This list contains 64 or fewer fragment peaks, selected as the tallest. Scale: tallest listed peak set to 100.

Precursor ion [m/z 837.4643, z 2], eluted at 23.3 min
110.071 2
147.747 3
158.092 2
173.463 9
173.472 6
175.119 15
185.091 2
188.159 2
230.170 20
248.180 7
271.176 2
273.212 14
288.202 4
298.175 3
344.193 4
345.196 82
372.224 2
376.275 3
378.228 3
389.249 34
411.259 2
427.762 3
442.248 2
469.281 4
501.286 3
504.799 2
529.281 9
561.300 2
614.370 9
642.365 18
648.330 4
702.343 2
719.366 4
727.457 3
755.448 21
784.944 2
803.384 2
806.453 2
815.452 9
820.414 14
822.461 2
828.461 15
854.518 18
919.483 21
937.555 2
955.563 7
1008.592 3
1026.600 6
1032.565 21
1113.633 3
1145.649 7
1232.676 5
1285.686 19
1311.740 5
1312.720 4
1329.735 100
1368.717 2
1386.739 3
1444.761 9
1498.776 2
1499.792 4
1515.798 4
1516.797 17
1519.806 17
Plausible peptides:
1. (+229.16)-DPSIIVTASGDTLR, probability 99%
Molecular formula: C69[13C]4H125N18[15N]O25
Error: -3.5 ppm
Explained intensity: 78%
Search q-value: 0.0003
Protein: Serine-threonine kinase receptor-associated protein (CTHT_0004040, G0RZS7)
Location: 181-194
Organism: Chaetomium thermophilum
Stretches of unproven order: G10-D11
Explained peaks:
  158.092 y(1)-17
  175.119 y(1)
  185.091 PS internal
  230.170 intact tag
  271.176 y(2)-17
  288.202 y(2)
  298.175 PSI internal
  345.196 b(1)
  372.224 y(3)-17
  389.249 y(3)
  411.259 PSII internal
  442.248 b(2)
  501.286 a(3)
  529.281 b(3)
  561.300 y(5)
  614.370 a(4)
  642.365 b(4)
  648.330 y(6)
  702.343 y(7)-17
  719.366 y(7)
  727.457 a(5)
  755.448 b(5)
  803.384 y(8)-17
  820.414 y(8)
  828.461 p-18^2
  854.518 b(6)
  919.483 y(9)
  937.555 b(7)-18
  955.563 b(7)
  1008.592 b(8)-18
  1026.600 b(8)
  1032.565 y(10)
  1113.633 b(9)
  1145.649 y(11)
  1232.676 y(12)
  1285.686 b(11)
  1329.735 y(13)
  1368.717 b(12)-18
  1386.739 b(12)

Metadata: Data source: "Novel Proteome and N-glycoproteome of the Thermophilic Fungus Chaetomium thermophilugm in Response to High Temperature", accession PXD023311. The sample originates from Thermochaetoides thermophila. Recorded for this sample: strain: CGMCC 3.17990; material: mycelium; medium: CCM medium; time: 3 days growth; temperature: 30, 50 and 55 °C mixed in one TMT set; fraction: 1. Digestion was done with trypsin. Which instrument and fragmentation? Q Exactive Plus and HCD.